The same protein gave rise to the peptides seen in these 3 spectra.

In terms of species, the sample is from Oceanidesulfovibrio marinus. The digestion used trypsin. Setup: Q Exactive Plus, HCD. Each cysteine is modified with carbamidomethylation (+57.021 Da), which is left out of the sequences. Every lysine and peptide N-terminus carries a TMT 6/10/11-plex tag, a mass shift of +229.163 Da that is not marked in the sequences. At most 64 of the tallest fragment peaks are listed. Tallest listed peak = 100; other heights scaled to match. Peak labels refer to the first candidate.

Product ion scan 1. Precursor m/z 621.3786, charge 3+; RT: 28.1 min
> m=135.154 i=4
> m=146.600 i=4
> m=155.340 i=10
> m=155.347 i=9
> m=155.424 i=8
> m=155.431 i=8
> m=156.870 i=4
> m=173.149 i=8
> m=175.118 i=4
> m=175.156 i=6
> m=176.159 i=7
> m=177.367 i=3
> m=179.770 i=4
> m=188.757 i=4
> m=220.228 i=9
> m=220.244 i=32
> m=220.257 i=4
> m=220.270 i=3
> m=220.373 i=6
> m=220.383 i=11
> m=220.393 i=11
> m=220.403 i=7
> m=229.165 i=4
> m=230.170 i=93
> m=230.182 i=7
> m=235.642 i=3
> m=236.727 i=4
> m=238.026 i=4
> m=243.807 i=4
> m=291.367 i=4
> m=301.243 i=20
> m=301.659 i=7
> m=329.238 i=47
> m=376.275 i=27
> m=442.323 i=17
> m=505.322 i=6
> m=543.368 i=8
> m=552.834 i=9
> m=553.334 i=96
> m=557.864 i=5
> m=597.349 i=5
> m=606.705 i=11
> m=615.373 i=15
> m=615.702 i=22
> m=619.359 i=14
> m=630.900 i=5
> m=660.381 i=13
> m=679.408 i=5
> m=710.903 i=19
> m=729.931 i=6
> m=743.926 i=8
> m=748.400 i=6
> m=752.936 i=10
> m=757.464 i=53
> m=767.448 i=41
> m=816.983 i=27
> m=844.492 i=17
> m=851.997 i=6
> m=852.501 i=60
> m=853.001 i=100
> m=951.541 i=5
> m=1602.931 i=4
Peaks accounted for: {"376.275": "y1 +K", "505.322": "y2 +E", "619.359": "y3 +N", "748.400": "y4 +E", "553.334": "y5²⁺ +K", "660.381": "y7²⁺ +VD", "710.903": "y8²⁺ +T", "767.448": "y9²⁺ +L", "329.238": "b1 +V", "442.323": "b2 +L", "543.368": "b3 +T", "757.464": "b5 +VD", "557.864": "b6²⁺ +K", "679.408": "b8²⁺ +EN", "743.926": "b9²⁺ +E", "301.243": "a1", "615.373": "p-H2O³⁺", "615.702": "p-NH3³⁺", "230.170": "whole tag"}
Assignment: VLTVDKENEK [99%]

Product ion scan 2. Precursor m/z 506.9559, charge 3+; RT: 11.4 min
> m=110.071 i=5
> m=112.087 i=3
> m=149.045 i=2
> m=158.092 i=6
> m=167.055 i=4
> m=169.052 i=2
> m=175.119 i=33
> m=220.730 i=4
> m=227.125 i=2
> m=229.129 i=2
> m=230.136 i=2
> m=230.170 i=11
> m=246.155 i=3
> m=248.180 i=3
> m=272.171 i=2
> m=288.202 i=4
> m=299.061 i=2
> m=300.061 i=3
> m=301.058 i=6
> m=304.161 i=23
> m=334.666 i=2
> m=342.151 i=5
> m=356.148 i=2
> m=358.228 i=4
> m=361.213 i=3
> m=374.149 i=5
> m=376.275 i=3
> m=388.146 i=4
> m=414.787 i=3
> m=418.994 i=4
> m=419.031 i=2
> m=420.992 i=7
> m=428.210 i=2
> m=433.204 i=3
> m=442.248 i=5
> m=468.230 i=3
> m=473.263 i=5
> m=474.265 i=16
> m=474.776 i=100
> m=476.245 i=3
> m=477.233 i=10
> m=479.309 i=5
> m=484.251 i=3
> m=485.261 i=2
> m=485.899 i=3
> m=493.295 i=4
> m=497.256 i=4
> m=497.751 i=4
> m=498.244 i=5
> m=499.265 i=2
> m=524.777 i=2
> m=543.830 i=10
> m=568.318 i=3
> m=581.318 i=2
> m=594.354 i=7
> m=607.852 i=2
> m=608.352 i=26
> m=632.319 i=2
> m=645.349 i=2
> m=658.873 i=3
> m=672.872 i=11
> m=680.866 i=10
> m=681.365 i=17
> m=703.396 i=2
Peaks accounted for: {"175.119": "y1 +R", "304.161": "y2 +E", "433.204": "y3 +E", "524.777": "y6²⁺ +KEE", "581.318": "y7²⁺ +I", "358.228": "b1 +Q", "414.787": "b3²⁺ +IK", "479.309": "b4²⁺ +E", "543.830": "b5²⁺ +E", "608.352": "b6²⁺ +E", "672.872": "b7²⁺ +E", "158.092": "y1-NH3", "112.087": "imm R-NH3", "230.170": "whole tag"}
Assignment: QIKEEEER [99%]

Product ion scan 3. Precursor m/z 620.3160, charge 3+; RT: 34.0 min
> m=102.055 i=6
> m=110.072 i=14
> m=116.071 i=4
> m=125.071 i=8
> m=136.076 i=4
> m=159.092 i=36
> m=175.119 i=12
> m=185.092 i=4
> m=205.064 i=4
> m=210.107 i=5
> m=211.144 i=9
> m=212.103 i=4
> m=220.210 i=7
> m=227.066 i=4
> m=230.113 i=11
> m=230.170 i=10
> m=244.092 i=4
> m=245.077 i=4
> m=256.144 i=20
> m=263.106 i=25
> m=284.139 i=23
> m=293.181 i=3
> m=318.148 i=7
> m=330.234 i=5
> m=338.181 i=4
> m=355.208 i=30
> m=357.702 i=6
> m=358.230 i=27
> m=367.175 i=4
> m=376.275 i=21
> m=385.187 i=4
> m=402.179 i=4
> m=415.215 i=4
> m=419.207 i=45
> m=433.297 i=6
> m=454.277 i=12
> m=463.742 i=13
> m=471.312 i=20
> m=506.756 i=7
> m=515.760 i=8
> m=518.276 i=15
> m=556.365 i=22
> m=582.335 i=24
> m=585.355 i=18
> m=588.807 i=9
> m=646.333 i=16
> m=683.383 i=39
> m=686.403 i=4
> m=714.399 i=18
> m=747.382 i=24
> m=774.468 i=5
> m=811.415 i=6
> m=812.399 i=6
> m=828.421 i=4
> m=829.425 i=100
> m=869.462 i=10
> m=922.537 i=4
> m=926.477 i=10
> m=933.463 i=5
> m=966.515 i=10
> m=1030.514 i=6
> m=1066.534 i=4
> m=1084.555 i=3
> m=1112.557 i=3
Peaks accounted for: {"175.119": "y1 +R", "419.207": "y3 +PM[Oxidation]", "210.107": "y3²⁺", "518.276": "y4 +V", "646.333": "y5 +Q", "747.382": "y6 +T", "933.463": "y7 +W", "1030.514": "y8 +P", "515.760": "y8²⁺", "358.230": "b1 +Q", "471.312": "b2 +L", "585.355": "b3 +N", "714.399": "b4 +E", "829.425": "b5 +D", "926.477": "b6 +P", "1112.557": "b7 +W", "355.208": "y3-CH4SO", "402.179": "y3-NH3", "454.277": "y4-CH4SO", "582.335": "y5-CH4SO", "683.383": "y6-CH4SO", "869.462": "y7-CH4SO", "966.515": "y8-CH4SO", "506.756": "y8-H2O²⁺", "811.415": "b5-H2O", "812.399": "b5-NH3", "330.234": "a1", "686.403": "a4", "1084.555": "a7", "212.103": "internal TQ-H2O", "227.066": "internal ED-H2O", "230.113": "internal TQ", "244.092": "internal NE", "245.077": "internal ED", "256.144": "internal PW-CO", "284.139": "internal PW", "367.175": "internal PWT-H2O", "385.187": "internal PWT", "102.055": "imm E", "159.092": "imm W", "230.170": "whole tag"}
Assignment: QLNEDPWTQVPM[Oxidation]R [99%]

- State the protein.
  Small ribosomal subunit protein bS1 (DQK91_03295, A0A6P1ZKT8).

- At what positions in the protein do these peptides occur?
  VLTVDKENEK (435-444), QLNEDPWTQVPMR (451-463), QIKEEEER (537-544).

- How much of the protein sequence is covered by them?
  31 of the 575 residues, or 5%.